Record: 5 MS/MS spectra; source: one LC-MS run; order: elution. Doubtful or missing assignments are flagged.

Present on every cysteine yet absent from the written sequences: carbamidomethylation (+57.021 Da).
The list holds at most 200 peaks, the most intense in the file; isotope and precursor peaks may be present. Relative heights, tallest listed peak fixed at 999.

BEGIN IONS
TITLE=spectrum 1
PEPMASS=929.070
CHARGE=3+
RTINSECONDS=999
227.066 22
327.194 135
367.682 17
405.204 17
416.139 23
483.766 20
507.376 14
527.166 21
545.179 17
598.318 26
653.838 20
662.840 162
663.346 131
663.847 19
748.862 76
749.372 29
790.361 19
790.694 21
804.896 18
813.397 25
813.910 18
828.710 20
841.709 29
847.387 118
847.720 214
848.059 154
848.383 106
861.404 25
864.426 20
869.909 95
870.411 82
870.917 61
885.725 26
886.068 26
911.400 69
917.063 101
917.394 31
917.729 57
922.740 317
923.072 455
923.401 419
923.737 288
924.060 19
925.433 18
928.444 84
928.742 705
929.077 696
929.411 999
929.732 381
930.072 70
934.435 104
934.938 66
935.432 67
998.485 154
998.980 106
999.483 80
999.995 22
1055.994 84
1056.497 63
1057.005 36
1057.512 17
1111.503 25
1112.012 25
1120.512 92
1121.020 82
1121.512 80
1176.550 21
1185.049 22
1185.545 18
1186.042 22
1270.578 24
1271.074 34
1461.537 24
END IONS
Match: EDGNEEDKENQGDETQGQQPPQRR with an M+1 precursor
How sure: 90%
Explained intensity: 83%; Protein: Y-box-binding protein 1 (YBX1, P67809); Order not fixed by the main ion series: G3-N4, N10-Q11, G12-D13, T15-Q16, G17-Q19, P20-R24
Fragment annotation: 929.411 (parent^3+ M+2) | 928.742 (parent^3+) | 929.077 (parent^3+ M+1) | 923.072 (parent-H2O^3+ M+1) | 923.401 (parent-H2O^3+ M+2) | 922.740 (parent-H2O^3+) | 923.737 (parent-H2O^3+ M+3) | 847.720 (y22^3+ M+1) | 662.840 (y11^2+) | 998.485 (y17^2+) | 848.059 (y22^3+ M+2) | 327.194 (y5^2+) | 663.346 (y11^2+ M+1) | 847.387 (y22^3+) | 998.980 (y17^2+ M+1) | 934.435 (y16^2+) | 869.909 (y15^2+) | 1120.512 (y19^2+) | 1055.994 (y18^2+) | 1121.020 (y19^2+ M+1) | 870.411 (y15^2+ M+1) | 999.483 (y17^2+ M+2) | 748.862 (y13^2+) | 935.432 (y16^2+ M+2) | 934.938 (y16^2+ M+1) | 1056.497 (y18^2+ M+1) | 870.917 (y15^2+ M+2) | 1057.005 (y18^2+ M+2) | 1271.074 (y22^2+ M+1) | 885.725 (y23^3+) | 598.318 (y10^2+) | 861.404 (y15-NH3^2+) | 1112.012 (y19-H2O^2+ M+1) | 1111.503 (y19-H2O^2+) | 1270.578 (y22^2+) | 416.139 (b4) | 227.066 (b2-H2O) | 1186.042 (y20^2+ M+2) | 1185.049 (y20^2+) | 527.166 (b5-H2O) | 483.766 (y8^2+) | 653.838 (y11-H2O^2+) | 663.847 (y11^2+ M+2) | 925.433 (y16-H2O^2+) | 1185.545 (y20^2+ M+1) | 1057.512 (y18^2+ M+3) | 545.179 (b5)

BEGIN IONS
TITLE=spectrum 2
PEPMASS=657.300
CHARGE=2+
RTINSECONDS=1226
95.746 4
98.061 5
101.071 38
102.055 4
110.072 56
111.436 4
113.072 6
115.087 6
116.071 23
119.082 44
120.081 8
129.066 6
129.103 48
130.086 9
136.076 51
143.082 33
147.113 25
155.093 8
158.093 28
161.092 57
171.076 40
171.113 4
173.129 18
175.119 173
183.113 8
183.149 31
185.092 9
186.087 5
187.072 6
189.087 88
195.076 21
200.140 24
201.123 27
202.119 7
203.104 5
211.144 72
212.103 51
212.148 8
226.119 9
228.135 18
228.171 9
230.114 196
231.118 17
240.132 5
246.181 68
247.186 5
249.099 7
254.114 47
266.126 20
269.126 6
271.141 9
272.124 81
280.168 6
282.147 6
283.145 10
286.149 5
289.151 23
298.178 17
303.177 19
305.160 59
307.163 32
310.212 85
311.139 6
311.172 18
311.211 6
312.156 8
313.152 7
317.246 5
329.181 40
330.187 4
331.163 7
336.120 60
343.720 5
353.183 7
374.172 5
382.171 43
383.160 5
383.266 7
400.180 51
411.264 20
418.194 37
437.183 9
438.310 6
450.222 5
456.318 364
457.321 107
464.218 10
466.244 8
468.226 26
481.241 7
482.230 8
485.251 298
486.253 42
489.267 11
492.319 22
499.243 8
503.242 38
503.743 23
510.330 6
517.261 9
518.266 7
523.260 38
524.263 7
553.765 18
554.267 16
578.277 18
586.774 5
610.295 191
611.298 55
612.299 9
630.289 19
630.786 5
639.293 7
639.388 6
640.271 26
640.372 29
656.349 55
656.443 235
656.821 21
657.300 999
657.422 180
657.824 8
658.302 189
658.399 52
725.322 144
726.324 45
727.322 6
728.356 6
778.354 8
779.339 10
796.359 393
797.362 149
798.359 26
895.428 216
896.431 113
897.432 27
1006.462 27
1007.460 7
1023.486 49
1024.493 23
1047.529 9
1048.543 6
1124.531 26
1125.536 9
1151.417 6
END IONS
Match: STTQVADSGYQR with an M+1 precursor
How sure: 90%
Explained intensity: 42%; Protein: Exocyst complex component 4 (EXOC4, Q96A65); Order not fixed by the main ion series: S1-T2
Fragment annotation: 796.359 (y7) | 895.428 (y8) | 230.114 (internal TQ) | 610.295 (y5) | 175.119 (y1) | 797.362 (y7 M+1) | 725.322 (y6) | 896.431 (y8 M+1) | 189.087 (b2) | 272.124 (b3-H2O) | 161.092 (a2) | 611.298 (y5 M+1) | 400.180 (b4-H2O) | 136.076 (immonium Y) | 212.103 (internal TQ-H2O) | 1023.486 (y9) | 726.324 (y6 M+1) | 329.181 (internal TQV) | 171.076 (b2-H2O) | 523.260 (y4) | 101.071 (immonium Q) | 503.242 (y9-H2O^2+) | 418.194 (b4) | 158.093 (y1-NH3) | 1006.462 (y9-NH3) | 897.432 (y8 M+2) | 1124.531 (y10) | 798.359 (y7 M+2) | 200.140 (internal QV-CO) | 503.743 (y9-H2O^2+ M+1) | 1024.493 (y9 M+1) | 303.177 (y2) | 228.135 (internal QV) | 553.765 (y10-H2O^2+) | 311.172 (internal TQV-H2O) | 231.118 (internal TQ M+1) | 554.267 (y10-H2O^2+ M+1) | 489.267 (a5) | 779.339 (y7-NH3) | 1125.536 (y10 M+1) | 612.299 (y5 M+2) | 185.092 (internal TT-H2O) | 517.261 (b5) | 466.244 (y3) | 778.354 (y7-H2O) | 518.266 (b5 M+1) | 331.163 (internal TTQ) | 524.263 (y4 M+1) | 313.152 (internal TTQ-H2O) | 1007.460 (y9-NH3 M+1) | 202.119 (internal TQ-CO) | 187.072 (internal AD) | 727.322 (y6 M+2) | 286.149 (y2-NH3) | 203.104 (internal TT) | 171.113 (internal VA) | 330.187 (internal TQV M+1)

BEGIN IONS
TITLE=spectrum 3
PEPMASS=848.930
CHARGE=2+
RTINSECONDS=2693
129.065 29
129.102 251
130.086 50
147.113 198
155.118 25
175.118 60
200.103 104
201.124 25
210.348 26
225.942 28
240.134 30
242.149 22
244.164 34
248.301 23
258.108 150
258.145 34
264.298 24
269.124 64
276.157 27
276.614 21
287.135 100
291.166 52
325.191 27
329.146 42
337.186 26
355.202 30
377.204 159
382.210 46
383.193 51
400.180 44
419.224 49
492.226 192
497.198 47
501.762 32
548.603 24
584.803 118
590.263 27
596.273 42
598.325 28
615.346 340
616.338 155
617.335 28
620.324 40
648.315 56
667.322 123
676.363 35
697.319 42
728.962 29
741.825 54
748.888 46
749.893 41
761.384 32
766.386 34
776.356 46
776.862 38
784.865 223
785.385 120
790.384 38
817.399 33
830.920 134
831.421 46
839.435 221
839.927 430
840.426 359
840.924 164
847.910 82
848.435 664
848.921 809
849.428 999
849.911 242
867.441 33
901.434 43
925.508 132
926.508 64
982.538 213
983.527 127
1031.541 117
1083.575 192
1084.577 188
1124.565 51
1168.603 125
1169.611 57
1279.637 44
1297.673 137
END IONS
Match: QASIQHIQNAIDTEK with an M+1 precursor
How sure: 45%
Runners-up: QASIQ(+0.98)HIQNAIDTEK, probability 45%
Protein: ATP synthase peripheral stalk subunit b, mitochondrial (ATP5PB, P24539)
Fragment annotation (first sequence): 848.435 (parent^2+) | 839.927 (parent-NH3^2+) | 840.426 (parent-NH3^2+ M+1) | 129.102 (y1-H2O) | 839.435 (parent-H2O^2+) | 147.113 (y1) | 492.226 (y4) | 840.924 (parent-NH3^2+ M+2) | 377.204 (y3) | 1168.603 (y10) | 584.803 (y10^2+) | 1031.541 (y9) | 200.103 (b2) | 287.135 (b3) | 269.124 (b3-H2O) | 1169.611 (y10 M+1) | 648.315 (b6-NH3) | 383.193 (b4-NH3) | 130.086 (y1-NH3) | 382.210 (b4-H2O) | 748.888 (y13^2+) | 1279.637 (y11-NH3) | 901.434 (y8-NH3) | 790.384 (y7) | 676.363 (y6) | 258.145 (y2-H2O) | 766.386 (b14-H2O^2+) | 501.762 (b9-H2O^2+) | 761.384 (b7-NH3) | 276.157 (y2) | 201.124 (internal SI) | 242.149 (internal IQ)

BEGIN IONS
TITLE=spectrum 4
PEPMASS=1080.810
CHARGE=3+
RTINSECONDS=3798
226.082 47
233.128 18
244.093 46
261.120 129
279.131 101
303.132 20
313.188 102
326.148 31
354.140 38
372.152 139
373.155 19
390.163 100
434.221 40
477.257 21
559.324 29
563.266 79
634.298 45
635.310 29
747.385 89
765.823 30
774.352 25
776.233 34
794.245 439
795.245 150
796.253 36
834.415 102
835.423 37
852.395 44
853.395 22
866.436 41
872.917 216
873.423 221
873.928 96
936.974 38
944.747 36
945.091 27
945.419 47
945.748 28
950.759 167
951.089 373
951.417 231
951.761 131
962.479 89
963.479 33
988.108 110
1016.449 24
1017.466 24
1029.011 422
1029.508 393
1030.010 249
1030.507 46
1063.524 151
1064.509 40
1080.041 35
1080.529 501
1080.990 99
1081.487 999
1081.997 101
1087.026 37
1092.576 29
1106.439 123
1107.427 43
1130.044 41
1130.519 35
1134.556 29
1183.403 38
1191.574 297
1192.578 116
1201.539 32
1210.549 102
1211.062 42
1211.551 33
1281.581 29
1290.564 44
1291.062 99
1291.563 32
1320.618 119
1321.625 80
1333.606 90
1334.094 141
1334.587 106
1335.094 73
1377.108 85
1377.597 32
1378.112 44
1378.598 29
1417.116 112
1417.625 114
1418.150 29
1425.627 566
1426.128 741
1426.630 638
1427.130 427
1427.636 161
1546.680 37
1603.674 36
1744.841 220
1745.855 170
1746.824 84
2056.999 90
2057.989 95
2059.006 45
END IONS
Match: SSSQPSSCCSDPSKPGGNVEGATQSLAEQMR with an M+1 precursor
How sure: 90%
Explained intensity: 55%; Protein: Sequestosome-1 (SQSTM1, Q13501); Order not fixed by the main ion series: S1-Q4, S7-C9, S10-D11, P12-S13, P15-V19, Q29-R31
Fragment annotation: 1426.128 (y27^2+ M+1) | 1426.630 (y27^2+ M+2) | 1425.627 (y27^2+) | 1427.130 (y27^2+ M+3) | 1029.011 (y20^2+) | 1029.508 (y20^2+ M+1) | 1191.574 (y11) | 1030.010 (y20^2+ M+2) | 873.423 (y17^2+ M+1) | 1744.841 (y17) | 872.917 (y17^2+) | 1745.855 (y17 M+1) | 1063.524 (y9) | 372.152 (b4-H2O) | 1320.618 (y12) | 1192.578 (y11 M+1) | 1417.625 (y27-NH3^2+ M+1) | 1417.116 (y27-NH3^2+) | 313.188 (internal PSK) | 834.415 (y7) | 390.163 (b4) | 873.928 (y17^2+ M+2) | 2057.989 (y20 M+1) | 2056.999 (y20) | 1333.606 (y25^2+) | 747.385 (y6) | 962.479 (y8) | 1377.108 (y26^2+) | 1321.625 (y12 M+1) | 563.266 (y4) | 1030.507 (y20^2+ M+3) | 244.093 (b3-H2O) | 2059.006 (y20 M+2) | 634.298 (y5) | 1130.044 (y22^2+) | 434.221 (y3) | 936.974 (y18^2+) | 1183.403 (b11) | 835.423 (y7 M+1) | 963.479 (y8 M+1) | 1201.539 (y23-NH3^2+) | 326.148 (internal PGGN) | 1281.581 (y24-NH3^2+) | 1134.556 (y10) | 303.132 (internal SSQ) | 373.155 (b4-H2O M+1)

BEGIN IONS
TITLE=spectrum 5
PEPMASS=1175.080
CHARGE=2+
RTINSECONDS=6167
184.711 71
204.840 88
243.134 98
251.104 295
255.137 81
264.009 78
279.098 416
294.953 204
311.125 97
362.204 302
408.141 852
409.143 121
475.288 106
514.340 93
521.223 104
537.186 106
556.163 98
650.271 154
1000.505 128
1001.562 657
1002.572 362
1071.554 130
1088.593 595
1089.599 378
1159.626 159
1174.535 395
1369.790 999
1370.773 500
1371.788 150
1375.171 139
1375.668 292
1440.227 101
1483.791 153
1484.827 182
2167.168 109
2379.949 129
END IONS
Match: DYEIESQNPLASPTNTLLGSAK with an M+1 precursor
How sure: 70%
Runners-up: DYEIESQ(+0.98)NPLASPTNTLLGSAK, probability 15%; none of these, probability 15%
Protein: FMR1-interacting protein NUFIP2 (NUFIP2, Q7Z417)
Fragment annotation (first sequence): 408.141 (b3) | 1001.562 (y10) | 1088.593 (y11) | 279.098 (b2) | 1089.599 (y11 M+1) | 1002.572 (y10 M+1) | 362.204 (y4) | 251.104 (a2) | 1159.626 (y12) | 650.271 (b5) | 1071.554 (y11-NH3) | 409.143 (b3 M+1) | 475.288 (y5) | 521.223 (b4) | 243.134 (internal EI)

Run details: The sample originates from Homo sapiens. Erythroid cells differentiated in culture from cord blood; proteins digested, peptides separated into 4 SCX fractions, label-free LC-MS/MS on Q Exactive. Conditions of this sample: material: erythroid cells differentiated from umbilical cord blood; fraction: SCX fraction 2; method: label-free, Q Exactive. Peptides were produced with trypsin as the protease. Peptide fragmentation: HCD.